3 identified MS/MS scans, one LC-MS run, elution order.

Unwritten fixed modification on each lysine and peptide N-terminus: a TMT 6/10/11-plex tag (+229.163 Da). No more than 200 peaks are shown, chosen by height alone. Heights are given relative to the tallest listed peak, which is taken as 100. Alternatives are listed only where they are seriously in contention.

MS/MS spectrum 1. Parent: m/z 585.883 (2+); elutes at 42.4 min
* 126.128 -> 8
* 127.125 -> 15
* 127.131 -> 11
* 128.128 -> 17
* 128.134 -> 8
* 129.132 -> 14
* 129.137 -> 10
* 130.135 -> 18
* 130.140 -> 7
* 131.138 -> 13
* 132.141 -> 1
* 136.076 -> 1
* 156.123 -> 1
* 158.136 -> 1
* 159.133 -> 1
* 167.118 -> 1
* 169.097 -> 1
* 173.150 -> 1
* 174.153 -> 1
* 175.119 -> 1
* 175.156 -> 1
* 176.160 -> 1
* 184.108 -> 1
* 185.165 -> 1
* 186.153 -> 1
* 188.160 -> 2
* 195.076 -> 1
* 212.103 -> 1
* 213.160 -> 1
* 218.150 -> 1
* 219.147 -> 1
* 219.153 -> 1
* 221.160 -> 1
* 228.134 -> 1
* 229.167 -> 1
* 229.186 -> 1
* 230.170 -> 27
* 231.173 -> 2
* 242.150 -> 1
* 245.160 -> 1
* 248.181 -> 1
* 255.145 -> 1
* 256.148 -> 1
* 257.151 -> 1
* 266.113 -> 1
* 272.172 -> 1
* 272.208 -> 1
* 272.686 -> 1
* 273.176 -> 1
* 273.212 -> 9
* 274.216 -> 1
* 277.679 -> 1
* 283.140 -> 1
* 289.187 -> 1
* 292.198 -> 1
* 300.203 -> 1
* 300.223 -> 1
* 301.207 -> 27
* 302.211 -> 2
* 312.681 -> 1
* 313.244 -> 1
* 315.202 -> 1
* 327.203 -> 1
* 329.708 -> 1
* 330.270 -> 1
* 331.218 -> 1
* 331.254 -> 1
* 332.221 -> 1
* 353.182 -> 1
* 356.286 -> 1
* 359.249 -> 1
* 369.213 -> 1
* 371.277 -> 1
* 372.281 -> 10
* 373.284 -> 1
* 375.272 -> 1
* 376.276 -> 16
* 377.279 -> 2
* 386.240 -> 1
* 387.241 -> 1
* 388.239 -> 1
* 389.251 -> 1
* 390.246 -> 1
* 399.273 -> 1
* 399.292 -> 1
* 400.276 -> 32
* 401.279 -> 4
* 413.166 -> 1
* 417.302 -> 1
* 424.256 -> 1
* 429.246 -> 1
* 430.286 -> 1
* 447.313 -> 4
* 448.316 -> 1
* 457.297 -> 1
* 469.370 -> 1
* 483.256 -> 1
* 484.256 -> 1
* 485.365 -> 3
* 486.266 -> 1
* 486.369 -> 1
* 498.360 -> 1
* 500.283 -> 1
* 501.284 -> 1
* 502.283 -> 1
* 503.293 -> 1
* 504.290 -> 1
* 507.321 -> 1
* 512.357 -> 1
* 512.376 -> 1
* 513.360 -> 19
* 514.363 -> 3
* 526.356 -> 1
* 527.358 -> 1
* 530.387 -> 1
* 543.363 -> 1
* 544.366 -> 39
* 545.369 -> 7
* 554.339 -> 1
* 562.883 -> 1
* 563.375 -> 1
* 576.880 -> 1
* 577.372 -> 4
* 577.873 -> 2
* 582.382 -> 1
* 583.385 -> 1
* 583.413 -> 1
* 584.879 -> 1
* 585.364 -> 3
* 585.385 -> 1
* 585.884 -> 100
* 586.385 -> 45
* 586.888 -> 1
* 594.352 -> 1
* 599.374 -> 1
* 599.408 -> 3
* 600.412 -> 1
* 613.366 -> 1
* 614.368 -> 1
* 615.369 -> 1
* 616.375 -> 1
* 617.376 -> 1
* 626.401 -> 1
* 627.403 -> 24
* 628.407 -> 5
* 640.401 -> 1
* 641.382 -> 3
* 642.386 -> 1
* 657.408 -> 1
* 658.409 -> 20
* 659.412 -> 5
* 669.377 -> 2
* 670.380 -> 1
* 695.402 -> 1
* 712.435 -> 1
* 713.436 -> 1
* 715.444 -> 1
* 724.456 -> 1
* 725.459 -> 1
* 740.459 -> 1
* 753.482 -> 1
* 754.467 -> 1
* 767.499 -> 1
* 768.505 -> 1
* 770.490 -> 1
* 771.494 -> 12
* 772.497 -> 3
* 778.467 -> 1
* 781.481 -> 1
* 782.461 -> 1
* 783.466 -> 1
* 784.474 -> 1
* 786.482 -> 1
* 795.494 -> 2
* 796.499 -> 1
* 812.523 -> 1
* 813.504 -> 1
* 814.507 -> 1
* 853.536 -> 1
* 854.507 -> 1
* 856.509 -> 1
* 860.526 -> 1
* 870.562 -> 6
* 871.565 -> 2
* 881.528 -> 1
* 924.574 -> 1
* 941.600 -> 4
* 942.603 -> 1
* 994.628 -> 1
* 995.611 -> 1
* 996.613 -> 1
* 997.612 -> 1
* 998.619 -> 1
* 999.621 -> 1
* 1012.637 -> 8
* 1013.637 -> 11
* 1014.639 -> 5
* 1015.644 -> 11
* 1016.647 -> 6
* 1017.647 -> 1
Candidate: AVINPAK
Match probability: 99%
Next best: none found
Fragment assignments: 376.276 is y1; 447.313 is y2; 544.366 is y3; 658.409 is y4; 329.708 is y4²⁺; 771.494 is y5; 870.562 is y6; 301.207 is b1; 400.276 is b2; 513.360 is b3; 627.403 is b4; 724.456 is b5; 795.494 is b6; 359.249 is y1-NH3; 430.286 is y2-NH3; 526.356 is y3-H2O; 640.401 is y4-H2O; 641.382 is y4-NH3; 754.467 is y5-NH3; 853.536 is y6-NH3; 778.467 is b6-NH3; 273.212 is a1; 372.281 is a2; 485.365 is a3; 599.408 is a4; 767.499 is a6; 576.880 is p-H2O²⁺; 577.372 is p-NH3²⁺; 585.884 is p²⁺; 169.097 is PA internal; 184.108 is NP-CO internal; 185.165 is VI-CO internal; 212.103 is NP internal; 213.160 is VI internal; 228.134 is IN internal; 283.140 is NPA internal; 327.203 is VIN internal; 424.256 is VINP internal; 230.170 is tag ion; 126.128 is reporter; 127.125 is reporter; 127.131 is reporter; 128.128 is reporter; 128.134 is reporter; 129.132 is reporter; 129.137 is reporter; 130.135 is reporter; 130.140 is reporter; 131.138 is reporter; 132.141 is reporter iso1; 231.173 is tag ion iso1; 274.216 is a1 iso1; 302.211 is b1 iso1; 373.284 is a2 iso1; 377.279 is y1 iso1; 401.279 is b2 iso1; 448.316 is y2 iso1; 486.369 is a3 iso1; 514.363 is b3 iso1; 527.358 is y3-H2O iso1; 545.369 is y3 iso1; 577.873 is p-NH3²⁺ iso1; 586.385 is p²⁺ iso1; 586.888 is p²⁺ iso2; 600.412 is a4 iso1; 628.407 is b4 iso1; 642.386 is y4-NH3 iso1; 659.412 is y4 iso1; 725.459 is b5 iso1; 768.505 is a6 iso1; 772.497 is y5 iso1; 796.499 is b6 iso1; 871.565 is y6 iso1

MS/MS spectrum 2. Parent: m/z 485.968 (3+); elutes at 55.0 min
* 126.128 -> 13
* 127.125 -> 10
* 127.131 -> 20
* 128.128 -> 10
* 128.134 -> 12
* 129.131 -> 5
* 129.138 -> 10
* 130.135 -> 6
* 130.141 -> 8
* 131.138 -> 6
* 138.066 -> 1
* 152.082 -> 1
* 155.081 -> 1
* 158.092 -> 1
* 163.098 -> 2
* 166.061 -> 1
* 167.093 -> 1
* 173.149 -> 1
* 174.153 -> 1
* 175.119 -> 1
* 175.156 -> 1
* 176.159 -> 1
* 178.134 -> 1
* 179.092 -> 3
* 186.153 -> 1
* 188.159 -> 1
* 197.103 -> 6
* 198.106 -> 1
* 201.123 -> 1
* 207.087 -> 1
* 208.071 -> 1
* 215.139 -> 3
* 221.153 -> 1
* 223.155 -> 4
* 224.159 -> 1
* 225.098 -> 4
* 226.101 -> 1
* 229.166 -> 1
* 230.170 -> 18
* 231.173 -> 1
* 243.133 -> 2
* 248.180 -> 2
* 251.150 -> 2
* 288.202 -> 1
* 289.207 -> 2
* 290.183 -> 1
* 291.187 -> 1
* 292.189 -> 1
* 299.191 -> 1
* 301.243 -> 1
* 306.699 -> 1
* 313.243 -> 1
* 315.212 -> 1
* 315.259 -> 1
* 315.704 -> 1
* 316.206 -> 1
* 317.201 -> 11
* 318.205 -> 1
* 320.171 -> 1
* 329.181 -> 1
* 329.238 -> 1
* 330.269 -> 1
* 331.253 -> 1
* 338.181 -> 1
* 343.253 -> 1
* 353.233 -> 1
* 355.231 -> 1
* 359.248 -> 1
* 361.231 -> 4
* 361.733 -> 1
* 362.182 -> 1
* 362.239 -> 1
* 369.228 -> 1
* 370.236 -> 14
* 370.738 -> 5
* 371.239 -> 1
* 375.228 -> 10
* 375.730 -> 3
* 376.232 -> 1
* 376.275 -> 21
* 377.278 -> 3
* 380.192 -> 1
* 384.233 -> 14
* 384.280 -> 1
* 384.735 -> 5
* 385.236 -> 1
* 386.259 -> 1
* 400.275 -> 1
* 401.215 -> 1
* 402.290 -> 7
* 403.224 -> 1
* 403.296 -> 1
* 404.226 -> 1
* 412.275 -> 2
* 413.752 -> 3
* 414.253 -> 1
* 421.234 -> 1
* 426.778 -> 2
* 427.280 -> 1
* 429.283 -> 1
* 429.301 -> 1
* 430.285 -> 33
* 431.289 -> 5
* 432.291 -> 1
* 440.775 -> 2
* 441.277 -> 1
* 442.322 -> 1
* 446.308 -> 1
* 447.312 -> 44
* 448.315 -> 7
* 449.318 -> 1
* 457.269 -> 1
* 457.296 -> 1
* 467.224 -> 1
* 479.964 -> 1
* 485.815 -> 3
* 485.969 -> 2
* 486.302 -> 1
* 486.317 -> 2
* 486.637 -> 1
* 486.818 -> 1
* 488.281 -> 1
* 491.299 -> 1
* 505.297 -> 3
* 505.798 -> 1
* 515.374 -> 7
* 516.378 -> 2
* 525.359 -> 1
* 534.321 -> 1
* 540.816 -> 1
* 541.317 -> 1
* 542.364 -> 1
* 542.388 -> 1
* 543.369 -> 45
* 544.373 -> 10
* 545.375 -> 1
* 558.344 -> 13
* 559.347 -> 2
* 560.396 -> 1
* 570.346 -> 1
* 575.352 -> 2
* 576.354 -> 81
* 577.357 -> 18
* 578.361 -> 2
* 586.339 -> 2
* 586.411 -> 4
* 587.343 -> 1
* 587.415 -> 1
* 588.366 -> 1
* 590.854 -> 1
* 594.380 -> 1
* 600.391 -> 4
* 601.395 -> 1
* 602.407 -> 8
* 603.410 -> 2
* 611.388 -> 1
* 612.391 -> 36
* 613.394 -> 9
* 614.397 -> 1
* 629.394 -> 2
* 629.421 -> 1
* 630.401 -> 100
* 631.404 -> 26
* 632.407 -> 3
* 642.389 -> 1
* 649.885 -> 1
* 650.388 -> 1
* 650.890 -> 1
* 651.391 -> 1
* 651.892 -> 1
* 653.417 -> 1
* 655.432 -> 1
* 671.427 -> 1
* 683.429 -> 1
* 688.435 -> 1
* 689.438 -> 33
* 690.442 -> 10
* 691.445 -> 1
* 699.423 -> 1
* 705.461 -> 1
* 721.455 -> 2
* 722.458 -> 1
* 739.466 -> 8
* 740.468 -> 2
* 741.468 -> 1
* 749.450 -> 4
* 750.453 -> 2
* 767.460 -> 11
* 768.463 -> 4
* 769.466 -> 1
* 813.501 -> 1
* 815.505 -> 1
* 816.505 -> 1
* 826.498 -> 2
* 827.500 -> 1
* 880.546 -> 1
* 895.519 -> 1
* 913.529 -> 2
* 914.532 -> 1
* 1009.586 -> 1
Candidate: SLISHIEAK
Match probability: 99%
Next best: none found
Fragment assignments: 376.275 is y1; 447.312 is y2; 576.354 is y3; 689.438 is y4; 826.498 is y5; 413.752 is y5²⁺; 913.529 is y6; 457.269 is y6²⁺; 317.201 is b1; 430.285 is b2; 543.369 is b3; 630.401 is b4; 767.460 is b5; 384.233 is b5²⁺; 880.546 is b6; 440.775 is b6²⁺; 1009.586 is b7; 505.297 is b7²⁺; 540.816 is b8²⁺; 359.248 is y1-NH3; 429.301 is y2-H2O; 558.344 is y3-H2O; 671.427 is y4-H2O; 895.519 is y6-H2O; 412.275 is b2-H2O; 525.359 is b3-H2O; 612.391 is b4-H2O; 749.450 is b5-H2O; 375.228 is b5-H2O²⁺; 289.207 is a1; 402.290 is a2; 515.374 is a3; 602.407 is a4; 739.466 is a5; 479.964 is p-H2O³⁺; 485.969 is p³⁺; 197.103 is SH-CO internal; 201.123 is IS internal; 207.087 is SH-H2O internal; 215.139 is IE-CO internal; 223.155 is HI-CO internal; 225.098 is SH internal; 243.133 is IE internal; 251.150 is HI internal; 320.171 is ISH-H2O internal; 338.181 is ISH internal; 362.182 is HIE-H2O internal; 380.192 is HIE internal; 467.224 is SHIE internal; 230.170 is tag ion; 126.128 is reporter; 127.125 is reporter; 127.131 is reporter; 128.128 is reporter; 128.134 is reporter; 129.131 is reporter; 129.138 is reporter; 130.135 is reporter; 130.141 is reporter; 131.138 is reporter; 198.106 is SH-CO internal iso1; 224.159 is HI-CO internal iso1; 226.101 is SH internal iso1; 231.173 is tag ion iso1; 318.205 is b1 iso1; 375.730 is b5-H2O²⁺ iso1; 376.232 is b5-H2O²⁺ iso2; 377.278 is y1 iso1; 384.735 is b5²⁺ iso1; 385.236 is b5²⁺ iso2; 403.296 is a2 iso1; 414.253 is y5²⁺ iso1; 431.289 is b2 iso1; 432.291 is b2 iso2; 441.277 is b6²⁺ iso1; 448.315 is y2 iso1; 449.318 is y2 iso2; 486.302 is p³⁺ iso1; 486.637 is p³⁺ iso2; 505.798 is b7²⁺ iso1; 516.378 is a3 iso1; 541.317 is b8²⁺ iso1; 544.373 is b3 iso1; 545.375 is b3 iso2; 559.347 is y3-H2O iso1; 577.357 is y3 iso1; 578.361 is y3 iso2; 603.410 is a4 iso1; 613.394 is b4-H2O iso1; 614.397 is b4-H2O iso2; 631.404 is b4 iso1; 632.407 is b4 iso2; 690.442 is y4 iso1; 691.445 is y4 iso2; 740.468 is a5 iso1; 741.468 is a5 iso2; 750.453 is b5-H2O iso1; 768.463 is b5 iso1; 769.466 is b5 iso2; 827.500 is y5 iso1; 914.532 is y6 iso1

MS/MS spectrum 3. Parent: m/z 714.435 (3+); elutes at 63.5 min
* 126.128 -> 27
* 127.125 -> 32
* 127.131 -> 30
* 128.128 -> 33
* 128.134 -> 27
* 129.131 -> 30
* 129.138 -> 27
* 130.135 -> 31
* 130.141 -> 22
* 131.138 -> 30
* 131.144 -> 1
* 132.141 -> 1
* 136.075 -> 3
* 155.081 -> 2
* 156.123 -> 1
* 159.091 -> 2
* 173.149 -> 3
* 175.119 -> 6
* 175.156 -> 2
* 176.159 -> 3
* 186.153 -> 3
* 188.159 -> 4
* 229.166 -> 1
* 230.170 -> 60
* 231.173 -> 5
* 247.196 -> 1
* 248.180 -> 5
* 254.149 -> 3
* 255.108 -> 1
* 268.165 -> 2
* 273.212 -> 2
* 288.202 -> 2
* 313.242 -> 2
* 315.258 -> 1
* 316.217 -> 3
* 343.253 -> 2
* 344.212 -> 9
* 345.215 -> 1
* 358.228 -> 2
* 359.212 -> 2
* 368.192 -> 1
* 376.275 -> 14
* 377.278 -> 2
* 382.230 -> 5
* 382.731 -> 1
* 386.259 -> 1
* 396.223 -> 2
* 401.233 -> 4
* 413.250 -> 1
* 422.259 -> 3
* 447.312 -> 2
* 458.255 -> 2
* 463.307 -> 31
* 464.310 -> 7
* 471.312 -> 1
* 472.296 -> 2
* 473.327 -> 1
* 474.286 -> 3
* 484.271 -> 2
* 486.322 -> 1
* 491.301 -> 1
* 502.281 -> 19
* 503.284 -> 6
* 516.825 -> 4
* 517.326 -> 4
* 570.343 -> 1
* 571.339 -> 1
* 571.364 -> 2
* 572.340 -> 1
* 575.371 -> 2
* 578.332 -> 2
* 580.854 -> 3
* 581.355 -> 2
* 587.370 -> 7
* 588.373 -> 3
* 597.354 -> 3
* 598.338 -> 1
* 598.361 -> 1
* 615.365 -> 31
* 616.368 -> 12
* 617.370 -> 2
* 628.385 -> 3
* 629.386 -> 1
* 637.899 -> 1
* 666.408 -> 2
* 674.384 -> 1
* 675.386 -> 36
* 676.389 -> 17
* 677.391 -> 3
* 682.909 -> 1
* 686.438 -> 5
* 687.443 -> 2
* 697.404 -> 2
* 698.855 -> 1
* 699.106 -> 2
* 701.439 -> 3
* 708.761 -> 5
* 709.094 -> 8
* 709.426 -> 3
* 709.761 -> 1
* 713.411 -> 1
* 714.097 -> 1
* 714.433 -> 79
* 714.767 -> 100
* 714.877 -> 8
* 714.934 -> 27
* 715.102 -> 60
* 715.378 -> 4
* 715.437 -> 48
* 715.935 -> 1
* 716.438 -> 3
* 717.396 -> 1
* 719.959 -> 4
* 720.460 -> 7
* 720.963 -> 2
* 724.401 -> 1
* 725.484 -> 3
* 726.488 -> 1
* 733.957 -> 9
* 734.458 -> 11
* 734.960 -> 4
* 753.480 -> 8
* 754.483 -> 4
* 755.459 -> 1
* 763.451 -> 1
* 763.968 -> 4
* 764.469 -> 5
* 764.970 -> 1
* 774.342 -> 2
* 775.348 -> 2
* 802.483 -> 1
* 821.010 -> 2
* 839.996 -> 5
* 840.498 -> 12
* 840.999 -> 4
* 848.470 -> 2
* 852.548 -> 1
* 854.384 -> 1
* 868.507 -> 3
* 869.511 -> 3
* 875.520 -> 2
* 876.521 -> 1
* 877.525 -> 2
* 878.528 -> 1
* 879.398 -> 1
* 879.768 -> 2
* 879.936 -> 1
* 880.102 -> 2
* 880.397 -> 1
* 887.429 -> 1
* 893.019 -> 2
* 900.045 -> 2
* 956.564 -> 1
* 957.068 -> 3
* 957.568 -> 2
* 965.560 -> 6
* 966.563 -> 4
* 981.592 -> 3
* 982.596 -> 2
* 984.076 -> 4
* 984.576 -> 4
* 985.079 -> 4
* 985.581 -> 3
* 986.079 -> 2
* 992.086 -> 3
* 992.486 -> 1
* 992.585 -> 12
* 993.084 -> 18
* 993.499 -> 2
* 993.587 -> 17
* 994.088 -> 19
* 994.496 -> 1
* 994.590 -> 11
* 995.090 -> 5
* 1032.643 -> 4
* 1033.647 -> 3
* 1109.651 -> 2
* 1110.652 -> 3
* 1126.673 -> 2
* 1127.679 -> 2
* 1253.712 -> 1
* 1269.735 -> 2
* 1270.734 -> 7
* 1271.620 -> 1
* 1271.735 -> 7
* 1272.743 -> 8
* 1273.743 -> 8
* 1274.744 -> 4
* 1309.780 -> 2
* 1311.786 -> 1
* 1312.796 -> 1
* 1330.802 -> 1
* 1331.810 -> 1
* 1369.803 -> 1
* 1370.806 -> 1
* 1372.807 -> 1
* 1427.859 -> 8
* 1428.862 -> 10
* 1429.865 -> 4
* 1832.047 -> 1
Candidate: NGTIVPGLQKPDSK
Match probability: 99%
Next best: none found
Fragment assignments: 376.275 is y1; 463.307 is y2; 578.332 is y3; 675.386 is y4; 1032.643 is y5; 516.825 is y5²⁺; 580.854 is y6²⁺; 1330.802 is y8; 1427.859 is y9; 763.968 is y10²⁺; 344.212 is b1; 401.233 is b2; 502.281 is b3; 615.365 is b4; 868.507 is b7; 981.592 is b8; 1109.651 is b9; 733.957 is b10²⁺; 839.996 is b12²⁺; 628.385 is y7-H2O²⁺; 1312.796 is y8-H2O; 755.459 is y10-NH3²⁺; 484.271 is b3-H2O; 597.354 is b4-H2O; 598.338 is b4-NH3; 697.404 is b5-NH3; 316.217 is a1; 474.286 is a3; 587.370 is a4; 708.761 is p-NH3³⁺; 714.433 is p³⁺; 254.149 is VPG internal; 268.165 is PGL internal; 396.223 is PGLQ internal; 570.343 is KPD internal; 753.480 is PGLQK internal; 230.170 is tag ion; 126.128 is reporter; 127.125 is reporter; 127.131 is reporter; 128.128 is reporter; 128.134 is reporter; 129.131 is reporter; 129.138 is reporter; 130.135 is reporter; 130.141 is reporter; 131.138 is reporter; 131.144 is reporter; 132.141 is reporter iso1; 231.173 is tag ion iso1; 345.215 is b1 iso1; 377.278 is y1 iso1; 464.310 is y2 iso1; 503.284 is b3 iso1; 517.326 is y5²⁺ iso1; 581.355 is y6²⁺ iso1; 588.373 is a4 iso1; 598.361 is b4-H2O iso1; 616.368 is b4 iso1; 617.370 is b4 iso2; 676.389 is y4 iso1; 677.391 is y4 iso2; 709.094 is p-NH3³⁺ iso1; 709.426 is p-NH3³⁺ iso2; 709.761 is p-NH3³⁺ iso3; 714.767 is p³⁺ iso1; 715.102 is p³⁺ iso2; 715.437 is p³⁺ iso3; 734.458 is b10²⁺ iso1; 734.960 is b10²⁺ iso2; 754.483 is PGLQK internal iso1; 764.469 is y10²⁺ iso1; 764.970 is y10²⁺ iso2; 869.511 is b7 iso1; 982.596 is b8 iso1; 1033.647 is y5 iso1; 1110.652 is b9 iso1; 1331.810 is y8 iso1; 1428.862 is y9 iso1; 1429.865 is y9 iso2

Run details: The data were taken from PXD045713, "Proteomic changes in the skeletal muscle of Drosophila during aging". Sample species: Drosophila melanogaster. Sample details: run type: fraction series; strain: w1118; material: thorax (skeletal muscle), male; mixed conditions: age 1 week and 8 weeks; fraction: 2. The sample was digested using trypsin. Tandem mass spectra were obtained on Orbitrap Fusion by means of HCD fragmentation.